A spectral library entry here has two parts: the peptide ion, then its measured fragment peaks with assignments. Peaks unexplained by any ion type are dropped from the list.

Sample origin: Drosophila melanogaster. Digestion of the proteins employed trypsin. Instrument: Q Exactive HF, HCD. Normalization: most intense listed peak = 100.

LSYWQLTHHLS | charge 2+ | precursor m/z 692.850
110.072	56	imm(H)
136.076	100	imm(Y)
159.092	41	imm(W)
173.128	13	a2
201.123	16	b2
251.149	11	int(HL)
315.144	12	int(WQ)
322.155	12	int(YW-CO)
346.177	22	b3-H2O
350.148	12	int(YW)
356.193	25	y3
489.258	12	int(LTHH)
493.251	14	y4
594.297	17	y5
707.385	20	y6
817.430	13	y7-H2O
818.414	21	y7-NH3
835.443	12	y7
1021.516	23	y8
How sure: confident

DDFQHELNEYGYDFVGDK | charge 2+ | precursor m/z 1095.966
228.135	10	int(LN)
262.139	15	y2
267.110	12	int(HE)
319.161	100	y3
336.117	11	int(GYD)
378.132	10	b3
418.231	60	y4
565.298	80	y5
643.244	51	b5
680.326	34	y6
744.291	15	a6
772.286	80	b6
843.390	34	y7
885.377	49	b7
900.415	42	y8
999.404	23	b8
1063.477	39	y9
1087.443	12	parent-NH3^2+
1128.457	44	b9
1192.518	12	y10
1291.523	29	b10
1306.566	44	y11
1419.647	66	y12
1511.601	12	b12
1548.667	33	y13
1626.633	12	b13
1627.631	24	b13 M+1
1685.744	31	y14
1773.709	13	b14
1872.775	10	b15
How sure: confident

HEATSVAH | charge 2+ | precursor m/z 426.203
72.081	5	imm(V)
110.072	100	imm(H)
138.066	2	y1-H2O
156.077	80	y1
209.103	6	y2-H2O
220.097	6	b4^2+
227.114	19	y2
239.114	12	a2
249.098	8	b2-H2O
267.108	22	b2
320.134	5	b3-H2O
338.145	3	b3
421.185	1	b4-H2O
439.193	2	b4
508.216	2	b5-H2O
514.260	1	y5
526.227	3	b5
585.297	4	y6
597.298	2	a6
607.284	3	b6-H2O
625.292	2	b6
696.331	2	b7
How sure: confident

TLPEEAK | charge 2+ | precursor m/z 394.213
70.066	31	imm(P)
74.061	6	a1
84.081	22	imm(K-NH3)
86.097	99	imm(L/I)
129.103	31	y1-H2O
130.087	15	y1-NH3
147.113	25	y1
187.144	100	a2
197.129	7	b2-H2O
200.140	15	y2-H2O
215.139	16	b2
218.149	9	y2
227.103	10	int(PE)
287.148	21	y5^2+
329.183	5	y3-H2O
347.191	5	y3
356.145	11	int(PEE)
427.183	7	int(PEEA)
573.284	18	y5
How sure: probable